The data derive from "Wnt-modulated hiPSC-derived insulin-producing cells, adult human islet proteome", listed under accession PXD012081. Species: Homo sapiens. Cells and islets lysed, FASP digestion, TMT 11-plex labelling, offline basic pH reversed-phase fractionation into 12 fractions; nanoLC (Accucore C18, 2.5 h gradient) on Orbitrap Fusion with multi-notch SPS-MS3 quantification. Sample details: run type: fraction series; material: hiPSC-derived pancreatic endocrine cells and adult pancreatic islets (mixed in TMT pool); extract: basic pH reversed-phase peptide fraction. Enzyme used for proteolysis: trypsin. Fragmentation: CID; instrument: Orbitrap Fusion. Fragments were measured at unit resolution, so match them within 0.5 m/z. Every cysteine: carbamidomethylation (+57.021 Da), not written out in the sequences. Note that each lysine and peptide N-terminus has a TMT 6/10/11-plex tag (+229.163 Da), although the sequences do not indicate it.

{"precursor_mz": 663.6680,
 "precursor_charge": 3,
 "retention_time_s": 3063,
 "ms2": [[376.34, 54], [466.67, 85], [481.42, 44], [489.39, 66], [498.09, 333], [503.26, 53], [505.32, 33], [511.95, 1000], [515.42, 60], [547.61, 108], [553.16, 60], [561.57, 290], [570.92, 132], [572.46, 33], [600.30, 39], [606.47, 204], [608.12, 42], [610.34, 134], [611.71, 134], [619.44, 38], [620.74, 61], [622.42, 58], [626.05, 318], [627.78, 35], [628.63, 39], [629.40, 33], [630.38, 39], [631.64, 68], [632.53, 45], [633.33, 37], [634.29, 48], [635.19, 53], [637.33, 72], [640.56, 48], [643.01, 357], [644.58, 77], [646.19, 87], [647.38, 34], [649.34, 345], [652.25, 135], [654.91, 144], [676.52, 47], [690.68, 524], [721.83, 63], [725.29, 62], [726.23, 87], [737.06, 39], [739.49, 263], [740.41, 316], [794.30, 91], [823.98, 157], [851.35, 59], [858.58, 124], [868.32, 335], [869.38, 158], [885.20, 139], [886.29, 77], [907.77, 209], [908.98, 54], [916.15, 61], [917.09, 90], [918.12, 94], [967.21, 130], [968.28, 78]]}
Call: YFANCHVEEVPPAAR 0.99
PTMs: only the fixed ones
Molecular formula: C86[13C]4H134N23[15N]O25S
Calculated mass: 1987.9777 Da
Precursor mass error: +2.2 ppm
Explained intensity: 41%
Cleavages seen: 6 of 14
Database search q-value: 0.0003
From protein: Dehydrogenase/reductase SDR family member 13 (DHRS13, Q6UX07)
Protein positions: 281-295
Observed mass: 1987.982 Da
Stretches of unproven order: Y1-C5, V10-A14
Peak annotations: 610.34 -> y6; 739.49 -> y7; 868.32 -> y8; 885.20 -> b5; 511.95 -> b6^2; 561.57 -> b7^2; 626.05 -> b8^2; 690.68 -> b9^2; 907.77 -> b14^2; 869.38 -> y8+i; 886.29 -> b5+i